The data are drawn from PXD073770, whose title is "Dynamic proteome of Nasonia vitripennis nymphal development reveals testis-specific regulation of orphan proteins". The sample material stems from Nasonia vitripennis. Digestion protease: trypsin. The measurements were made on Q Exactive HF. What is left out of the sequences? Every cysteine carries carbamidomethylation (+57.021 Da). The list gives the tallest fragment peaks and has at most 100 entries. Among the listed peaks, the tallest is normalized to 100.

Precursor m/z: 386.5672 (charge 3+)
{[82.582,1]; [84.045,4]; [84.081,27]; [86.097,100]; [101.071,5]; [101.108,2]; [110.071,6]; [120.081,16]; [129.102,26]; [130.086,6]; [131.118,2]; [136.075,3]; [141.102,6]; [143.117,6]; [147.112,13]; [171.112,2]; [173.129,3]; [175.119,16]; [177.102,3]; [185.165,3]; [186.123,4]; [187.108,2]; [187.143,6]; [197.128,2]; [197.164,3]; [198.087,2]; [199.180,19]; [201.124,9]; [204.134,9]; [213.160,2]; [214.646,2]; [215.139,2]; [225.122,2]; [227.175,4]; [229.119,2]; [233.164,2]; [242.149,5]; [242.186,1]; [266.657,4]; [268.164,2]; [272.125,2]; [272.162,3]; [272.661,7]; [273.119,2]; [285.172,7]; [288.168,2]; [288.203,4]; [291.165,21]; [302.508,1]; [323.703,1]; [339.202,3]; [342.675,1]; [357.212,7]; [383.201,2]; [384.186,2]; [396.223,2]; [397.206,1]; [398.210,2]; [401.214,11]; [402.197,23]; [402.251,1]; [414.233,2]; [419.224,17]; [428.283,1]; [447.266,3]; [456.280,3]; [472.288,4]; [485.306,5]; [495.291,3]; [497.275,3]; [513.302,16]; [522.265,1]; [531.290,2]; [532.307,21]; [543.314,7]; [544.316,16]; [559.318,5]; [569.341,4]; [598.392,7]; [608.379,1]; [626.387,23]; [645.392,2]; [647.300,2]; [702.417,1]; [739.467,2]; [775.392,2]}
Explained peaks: y1 = 147.112 | y2 = 204.134 | y3 = 291.165 | y4 = 419.224 | y5 = 532.307 | y5 2+ = 266.657 | y6 = 645.392 | y7 = 702.417 | b2 = 242.186 | b3 = 357.212 | b4 = 456.280 | b5 = 513.302 | b6 = 626.387 | b7 = 739.467 | y1-H2O = 129.102 | y1-NH3 = 130.086 | y2-H2O = 186.123 | y2-NH3 = 187.108 | y4-H2O = 401.214 | y4-NH3 = 402.197 | b3-H2O = 339.202 | b5-H2O = 495.291 | b6-H2O = 608.379 | a1 = 101.108 | a4 = 428.283 | a5 = 485.306 | a6 = 598.392 | internal GL-CO = 143.117 | internal GL = 171.112 | internal LL-CO = 199.180 | internal LD-CO = 201.124 | internal LL = 227.175 | internal LD = 229.119 | internal LQ = 242.149 | internal DVG = 272.125 | internal QSG = 273.119 | Q-NH3 immonium = 84.045 | K-NH3 immonium = 84.081 | L/I immonium = 86.097 | Q immonium = 101.071
Peptide: KLDVGLLQSGK
Estimated confidence: 99%
Alternatives: none
Chemical formula: C51H92N14O16; Monoisotopic mass: 1156.6816 Da; Mass error: -1.6 ppm; Cleavages seen: 9 of 10; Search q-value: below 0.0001; Protein: Microtubule-actin cross-linking factor 1 (A0A7M7Q4I4); Species: Nasonia vitripennis; Neutral mass: 1156.680 Da